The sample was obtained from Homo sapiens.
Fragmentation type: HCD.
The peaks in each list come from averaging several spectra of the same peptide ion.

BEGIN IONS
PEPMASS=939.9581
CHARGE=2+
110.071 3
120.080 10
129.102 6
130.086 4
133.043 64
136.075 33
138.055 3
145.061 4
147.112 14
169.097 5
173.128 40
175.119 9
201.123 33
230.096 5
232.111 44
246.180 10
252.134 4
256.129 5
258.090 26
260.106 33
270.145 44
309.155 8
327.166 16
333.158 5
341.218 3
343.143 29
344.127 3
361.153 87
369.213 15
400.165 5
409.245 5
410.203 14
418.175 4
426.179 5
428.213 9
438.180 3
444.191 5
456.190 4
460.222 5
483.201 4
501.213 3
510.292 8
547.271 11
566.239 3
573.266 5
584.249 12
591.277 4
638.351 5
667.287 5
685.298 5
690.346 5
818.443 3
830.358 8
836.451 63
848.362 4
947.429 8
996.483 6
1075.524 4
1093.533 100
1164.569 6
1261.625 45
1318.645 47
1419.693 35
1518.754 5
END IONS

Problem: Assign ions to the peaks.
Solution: 147.112 = y1; 246.180 = y2; 409.245 = y3; 510.292 = y4; 638.351 = y5; 836.451 = y7; 996.483 = y8; 1093.533 = y9; 547.271 = y9²⁺; 1164.569 = y10; 1261.625 = y11; 1318.645 = y12; 1419.693 = y13; 1518.754 = y14; 201.123 = b2; 361.153 = b3; 460.222 = b4; 129.102 = y1-H2O; 130.086 = y1-NH3; 818.443 = y7-H2O; 1075.524 = y9-H2O; 343.143 = b3-H2O; 173.128 = a2; 333.158 = a3; 169.097 = internal PA; 230.096 = internal PC(+57.02)-CO; 232.111 = internal VC(+57.02)-CO; 256.129 = internal TGP; 258.090 = internal PC(+57.02); 260.106 = internal VC(+57.02); 309.155 = internal PTQ-H2O; 327.166 = internal PTQ; 418.175 = internal C(+57.02)VTG; 426.179 = internal PAPC(+57.02); 428.213 = internal PTQT; 456.190 = internal PC(+57.02)PT; 584.249 = internal PC(+57.02)PTQ; 591.277 = internal PTQTY; 685.298 = internal PC(+57.02)PTQT; 690.346 = internal PTQTYV; 133.043 = immonium C(cam); 136.075 = immonium Y

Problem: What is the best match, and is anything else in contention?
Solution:
1. TVC(+57.02)VTGPAPC(+57.02)PTQTYVK (confidence 99%)

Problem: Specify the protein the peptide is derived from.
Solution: Protein KPLCE (KPLCE, Q5T750), residues 41 to 57.

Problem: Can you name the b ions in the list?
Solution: b2, b3 and b4.